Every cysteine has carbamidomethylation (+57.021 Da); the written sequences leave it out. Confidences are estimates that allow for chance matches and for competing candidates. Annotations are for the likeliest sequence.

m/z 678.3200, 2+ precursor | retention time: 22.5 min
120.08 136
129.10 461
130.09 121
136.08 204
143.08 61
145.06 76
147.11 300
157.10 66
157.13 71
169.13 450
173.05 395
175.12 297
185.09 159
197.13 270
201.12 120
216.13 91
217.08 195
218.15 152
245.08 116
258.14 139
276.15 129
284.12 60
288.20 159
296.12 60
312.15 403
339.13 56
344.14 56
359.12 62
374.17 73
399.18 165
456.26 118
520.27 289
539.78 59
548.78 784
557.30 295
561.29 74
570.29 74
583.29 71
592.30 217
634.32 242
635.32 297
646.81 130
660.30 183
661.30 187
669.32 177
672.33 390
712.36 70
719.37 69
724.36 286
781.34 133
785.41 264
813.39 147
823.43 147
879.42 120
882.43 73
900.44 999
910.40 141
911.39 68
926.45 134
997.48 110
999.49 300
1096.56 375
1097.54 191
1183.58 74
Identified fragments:
y1: 147.11
y2: 218.15
y4: 456.26
y5: 557.30
y6: 672.33
y7: 785.41
y8: 900.44
y10: 1096.56
y10++: 548.78
y11: 1183.58
y11++: 592.30
b1: 173.05
y1-H2O: 129.10
y1-NH3: 130.09
y2-NH3: 201.12
y8-H2O: 882.43
y10-H2O++: 539.78
y11-H2O++: 583.29
b3-H2O: 339.13
a1: 145.06
parent-H2O++: 669.32
internal SP-CO: 157.10
internal PV-CO: 169.13
internal SP: 185.09
internal PV: 197.13
internal DT: 217.08
internal PVD: 312.15
internal DID: 344.14
internal SPVD: 399.18
Ranking:
1. [Carbamyl]-Q[Deamidated]SPVDIDTHTAK: 0.99
PTMs: carbamylation on the N-terminus and deamidation on Q1; Formula: C56H90N16O23; Precursor error: -8.1 ppm; Intensity explained: 59%; Bond coverage: 9 of 11; From protein: Carbonic anhydrase 2 (CA2, P00918); Position in protein: 28-39; Organism: Homo sapiens; Order taken from the database: P3-V4, H9-T10

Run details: The sample is from Homo sapiens. Sample details: run type: fraction series; strain: HEK293; material: cells; dose: 1 mg peptide; fraction: 01. The peptides result from digestion with trypsin. MS2 fragmentation method: HCD.